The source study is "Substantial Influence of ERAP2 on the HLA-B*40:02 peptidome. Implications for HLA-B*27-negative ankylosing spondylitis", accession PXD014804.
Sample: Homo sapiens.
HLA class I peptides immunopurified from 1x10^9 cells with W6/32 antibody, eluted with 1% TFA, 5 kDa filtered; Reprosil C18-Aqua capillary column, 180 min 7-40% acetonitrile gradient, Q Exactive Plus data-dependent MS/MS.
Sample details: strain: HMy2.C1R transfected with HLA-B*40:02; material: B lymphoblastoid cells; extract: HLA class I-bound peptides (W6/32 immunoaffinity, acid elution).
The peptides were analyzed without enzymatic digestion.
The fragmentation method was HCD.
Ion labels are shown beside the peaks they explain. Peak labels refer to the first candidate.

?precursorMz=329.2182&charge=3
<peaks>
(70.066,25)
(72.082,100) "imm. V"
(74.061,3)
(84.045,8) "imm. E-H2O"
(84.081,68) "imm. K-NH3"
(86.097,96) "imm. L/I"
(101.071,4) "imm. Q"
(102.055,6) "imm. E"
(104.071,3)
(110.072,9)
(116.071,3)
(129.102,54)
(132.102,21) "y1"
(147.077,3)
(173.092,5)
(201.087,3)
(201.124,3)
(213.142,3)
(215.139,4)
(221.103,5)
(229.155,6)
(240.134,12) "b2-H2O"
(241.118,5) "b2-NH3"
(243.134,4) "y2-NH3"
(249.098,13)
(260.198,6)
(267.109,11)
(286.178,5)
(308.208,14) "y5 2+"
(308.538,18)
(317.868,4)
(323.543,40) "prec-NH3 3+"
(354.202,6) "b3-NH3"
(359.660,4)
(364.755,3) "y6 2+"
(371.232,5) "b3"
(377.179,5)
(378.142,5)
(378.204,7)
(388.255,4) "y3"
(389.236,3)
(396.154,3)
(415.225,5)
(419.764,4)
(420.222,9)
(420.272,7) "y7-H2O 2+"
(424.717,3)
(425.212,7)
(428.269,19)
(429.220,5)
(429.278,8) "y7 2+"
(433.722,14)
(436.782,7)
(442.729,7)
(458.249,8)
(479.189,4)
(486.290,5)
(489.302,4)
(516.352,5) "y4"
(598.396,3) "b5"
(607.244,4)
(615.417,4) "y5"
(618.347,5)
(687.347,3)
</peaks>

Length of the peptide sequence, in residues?
Number of residues: 8.

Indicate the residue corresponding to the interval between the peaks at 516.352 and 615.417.
A difference of 99.065 is observed; it matches valine (V), residue mass 99.068.

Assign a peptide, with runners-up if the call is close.
KELVKKQL
Confidence: 99%

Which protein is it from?
Ribosomal RNA processing protein 36 homolog (RRP36, Q96EU6), residues 149 to 156.

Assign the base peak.
m/z 72.082 = imm. V; the immonium ion of valine.